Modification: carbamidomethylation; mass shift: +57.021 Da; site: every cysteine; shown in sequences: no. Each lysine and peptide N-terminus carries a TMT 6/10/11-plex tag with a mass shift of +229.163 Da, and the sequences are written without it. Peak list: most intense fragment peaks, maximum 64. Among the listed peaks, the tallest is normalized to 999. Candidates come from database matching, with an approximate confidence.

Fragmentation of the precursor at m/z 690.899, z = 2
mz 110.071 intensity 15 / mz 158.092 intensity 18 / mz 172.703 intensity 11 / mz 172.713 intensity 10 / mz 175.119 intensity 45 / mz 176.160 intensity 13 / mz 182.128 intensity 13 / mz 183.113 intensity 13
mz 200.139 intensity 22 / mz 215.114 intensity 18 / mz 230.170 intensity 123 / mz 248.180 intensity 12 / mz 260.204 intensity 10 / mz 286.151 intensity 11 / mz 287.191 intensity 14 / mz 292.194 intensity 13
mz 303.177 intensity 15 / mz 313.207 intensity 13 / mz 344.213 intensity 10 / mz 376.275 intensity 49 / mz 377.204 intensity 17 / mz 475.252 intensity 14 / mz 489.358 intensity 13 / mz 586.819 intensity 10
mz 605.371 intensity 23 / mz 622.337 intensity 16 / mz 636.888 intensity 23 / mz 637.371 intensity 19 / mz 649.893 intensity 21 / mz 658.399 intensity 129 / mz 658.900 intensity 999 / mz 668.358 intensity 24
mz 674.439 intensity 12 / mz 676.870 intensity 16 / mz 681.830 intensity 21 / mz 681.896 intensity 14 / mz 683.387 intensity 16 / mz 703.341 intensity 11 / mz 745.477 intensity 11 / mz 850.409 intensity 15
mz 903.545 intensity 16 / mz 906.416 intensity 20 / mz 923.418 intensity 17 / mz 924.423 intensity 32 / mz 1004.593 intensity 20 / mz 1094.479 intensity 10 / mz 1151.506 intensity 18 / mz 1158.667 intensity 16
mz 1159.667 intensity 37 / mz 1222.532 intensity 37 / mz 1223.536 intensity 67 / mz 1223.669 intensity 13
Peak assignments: 376.275 [y1] | 489.358 [y2] | 674.439 [y4] | 745.477 [y5] | 903.545 [y7] | 1004.593 [y8] | 377.204 [b1] | 658.900 [p-CH4SO²⁺] | 681.896 [p-H2O²⁺] | 230.170 [tag ion]
Candidate: M(ox)TGTAGQLK
Posterior probability: 85%
Alternatives: other [15%]
PTMs: oxidation on M1
Molecular formula: C53[13C]8H107N13[15N]2O18S
Theoretical neutral mass: 1379.7848 Da
Protein: Carboxymuconolactone decarboxylase (DQK91_16445, A0A6P1ZD54)
Organism: Oceanidesulfovibrio marinus
Precursor neutral mass: 1379.783 Da
Specificity: one end was not made by the enzyme

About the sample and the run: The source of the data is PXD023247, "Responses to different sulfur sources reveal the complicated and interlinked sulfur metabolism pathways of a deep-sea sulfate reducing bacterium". Sampled organism(s): Oceanidesulfovibrio marinus. The sample: run type: fraction series; strain: CS1; material: cells. Digested with trypsin. The measurements used Q Exactive Plus as the mass spectrometer and HCD for fragmentation.